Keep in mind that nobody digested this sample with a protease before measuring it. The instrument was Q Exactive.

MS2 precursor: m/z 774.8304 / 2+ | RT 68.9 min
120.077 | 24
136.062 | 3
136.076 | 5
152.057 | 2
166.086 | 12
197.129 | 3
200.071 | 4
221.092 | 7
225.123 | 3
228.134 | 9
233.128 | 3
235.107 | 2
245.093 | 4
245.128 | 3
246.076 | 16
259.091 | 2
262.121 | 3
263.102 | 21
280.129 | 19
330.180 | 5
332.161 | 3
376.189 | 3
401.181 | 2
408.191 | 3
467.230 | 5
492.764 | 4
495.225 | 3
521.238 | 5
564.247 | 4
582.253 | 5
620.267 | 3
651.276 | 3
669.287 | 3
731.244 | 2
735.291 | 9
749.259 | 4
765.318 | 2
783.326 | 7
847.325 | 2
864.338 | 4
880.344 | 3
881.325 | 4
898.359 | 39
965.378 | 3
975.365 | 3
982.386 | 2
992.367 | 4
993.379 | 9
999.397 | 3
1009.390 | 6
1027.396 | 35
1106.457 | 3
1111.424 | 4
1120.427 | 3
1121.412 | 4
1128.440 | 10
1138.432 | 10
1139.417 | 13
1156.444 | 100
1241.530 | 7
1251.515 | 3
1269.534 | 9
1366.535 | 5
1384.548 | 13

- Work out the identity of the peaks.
  136.076 -> imm(Y); 166.086 -> y1; 228.134 -> int. LN; 233.128 -> a2; 235.107 -> int. FS; 245.128 -> int. PF; 259.091 -> int. EE; 262.121 -> y2-H2O; 263.102 -> y2-NH3; 280.129 -> y2; 332.161 -> int. PFS; 376.189 -> y3-NH3; 408.191 -> b3; 467.230 -> a4; 495.225 -> b4; 564.247 -> b5-H2O; 582.253 -> b5; 620.267 -> int. PFSSSN; 651.276 -> b6-H2O; 669.287 -> b6; 765.318 -> b7-H2O; 783.326 -> b7; 880.344 -> b8-H2O; 881.325 -> b8-NH3; 898.359 -> b8; 1009.390 -> b9-H2O; 1027.396 -> b9; 1128.440 -> a10; 1138.432 -> b10-H2O; 1139.417 -> b10-NH3; 1156.444 -> b10; 1241.530 -> a11; 1251.515 -> b11-H2O; 1269.534 -> b11; 1366.535 -> b12-NH3

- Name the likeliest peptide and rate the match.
  YPFSSSNDEELNF
Est. probability: 0.85
Close rivals: PYFSSSNDEELNF 0.10
Two adjacent residues could be the other way round.

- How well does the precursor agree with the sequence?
  The theoretical value, m/z 774.8281, yields a relative error of +3.0 ppm.

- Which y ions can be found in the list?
  y1 and y2.

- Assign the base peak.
  m/z 1156.444, ion b10, the first 10 residues (YPFSSSNDEE), charge 1+.

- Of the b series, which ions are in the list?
  b3, b4, b5, b6, b7, b8, b9, b10 and b11.